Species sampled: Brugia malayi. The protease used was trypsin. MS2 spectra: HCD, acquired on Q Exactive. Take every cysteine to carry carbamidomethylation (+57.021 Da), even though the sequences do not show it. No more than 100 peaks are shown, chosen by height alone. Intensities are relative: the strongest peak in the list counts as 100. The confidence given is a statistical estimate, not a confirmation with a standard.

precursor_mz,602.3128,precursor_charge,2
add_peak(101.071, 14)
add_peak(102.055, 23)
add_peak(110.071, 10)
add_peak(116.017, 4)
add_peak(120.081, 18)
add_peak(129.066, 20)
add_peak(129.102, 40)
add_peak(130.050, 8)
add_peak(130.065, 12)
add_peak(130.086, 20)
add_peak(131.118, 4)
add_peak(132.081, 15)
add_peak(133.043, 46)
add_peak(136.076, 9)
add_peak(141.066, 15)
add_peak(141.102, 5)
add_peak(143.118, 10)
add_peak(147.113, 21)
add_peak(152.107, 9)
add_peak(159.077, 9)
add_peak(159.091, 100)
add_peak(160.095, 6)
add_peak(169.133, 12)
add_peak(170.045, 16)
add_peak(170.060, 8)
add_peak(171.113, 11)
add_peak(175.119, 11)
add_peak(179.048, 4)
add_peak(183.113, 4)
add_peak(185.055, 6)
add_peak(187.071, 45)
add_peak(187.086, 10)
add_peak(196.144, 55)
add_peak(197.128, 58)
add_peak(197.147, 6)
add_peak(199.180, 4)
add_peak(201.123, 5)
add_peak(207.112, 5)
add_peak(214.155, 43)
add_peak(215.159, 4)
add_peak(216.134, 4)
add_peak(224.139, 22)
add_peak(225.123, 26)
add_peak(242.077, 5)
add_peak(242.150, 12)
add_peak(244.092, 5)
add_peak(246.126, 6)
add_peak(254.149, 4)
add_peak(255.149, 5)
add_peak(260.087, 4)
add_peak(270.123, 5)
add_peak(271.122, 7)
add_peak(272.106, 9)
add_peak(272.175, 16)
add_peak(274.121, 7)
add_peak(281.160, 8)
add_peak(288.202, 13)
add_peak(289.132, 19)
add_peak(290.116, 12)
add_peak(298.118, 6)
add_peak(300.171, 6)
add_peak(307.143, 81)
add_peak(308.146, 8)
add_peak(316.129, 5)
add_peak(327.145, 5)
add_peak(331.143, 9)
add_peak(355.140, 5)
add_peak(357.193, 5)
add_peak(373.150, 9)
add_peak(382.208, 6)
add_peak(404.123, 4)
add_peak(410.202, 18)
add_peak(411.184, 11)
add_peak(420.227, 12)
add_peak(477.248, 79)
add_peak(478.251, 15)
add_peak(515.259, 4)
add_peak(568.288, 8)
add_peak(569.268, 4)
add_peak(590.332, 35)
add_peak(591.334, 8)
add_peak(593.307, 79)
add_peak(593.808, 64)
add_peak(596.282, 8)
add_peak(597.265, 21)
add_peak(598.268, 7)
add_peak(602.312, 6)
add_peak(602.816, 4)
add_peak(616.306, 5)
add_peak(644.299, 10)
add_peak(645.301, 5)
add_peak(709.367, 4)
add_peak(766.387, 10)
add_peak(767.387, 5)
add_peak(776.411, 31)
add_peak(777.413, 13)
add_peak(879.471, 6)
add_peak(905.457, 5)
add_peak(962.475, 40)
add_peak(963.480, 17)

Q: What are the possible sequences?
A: QLGEWIGLCK
ID confidence: very high, 99%

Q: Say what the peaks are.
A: 147.113 (y1 +K), 307.143 (y2 +C), 420.227 (y3 +L), 477.248 (y4 +G), 590.332 (y5 +I), 776.411 (y6 +W), 905.457 (y7 +E), 962.475 (y8 +G), 242.150 (b2 +QL), 129.102 (y1-H2O), 130.086 (y1-NH3), 289.132 (y2-H2O), 290.116 (y2-NH3), 224.139 (b2-H2O), 225.123 (b2-NH3), 281.160 (b3-H2O), 410.202 (b4-H2O), 411.184 (b4-NH3), 596.282 (b5-H2O), 597.265 (b5-NH3), 709.367 (b6-H2O), 766.387 (b7-H2O), 879.471 (b8-H2O), 101.071 (a1), 214.155 (a2), 593.307 (prec-H2O²⁺), 602.312 (prec²⁺), 143.118 (internal LG-CO), 159.077 (internal GE-CO), 171.113 (internal LG), 187.071 (internal GE), 246.126 (internal LC-CO), 272.175 (internal WI-CO), 274.121 (internal LC), 298.118 (internal EW-H2O), 300.171 (internal WI), 316.129 (internal EW), 331.143 (internal GLC), 355.140 (internal GEW-H2O), 357.193 (internal WIG), 373.150 (internal GEW), 102.055 (imm. E), 133.043 (imm. C(cam)), 159.091 (imm. W), 160.095 (imm. W 13C), 215.159 (a2 13C), 308.146 (y2 13C), 478.251 (y4 13C), 591.334 (y5 13C), 593.808 (prec-H2O²⁺ 13C), 598.268 (b5-NH3 13C), 602.816 (prec²⁺ 13C), 767.387 (b7-H2O 13C), 777.413 (y6 13C), 963.480 (y8 13C)

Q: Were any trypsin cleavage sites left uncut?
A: No missed sites.

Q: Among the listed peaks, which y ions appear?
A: y1, y2, y3, y4, y5, y6, y7 and y8.

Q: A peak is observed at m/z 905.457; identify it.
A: That peak, m/z 905.457, is y7: the last 7 residues (EWIGLCK), charge 1+.

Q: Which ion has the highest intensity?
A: You are looking at imm. W at m/z 159.091, which corresponds to the immonium ion of tryptophan.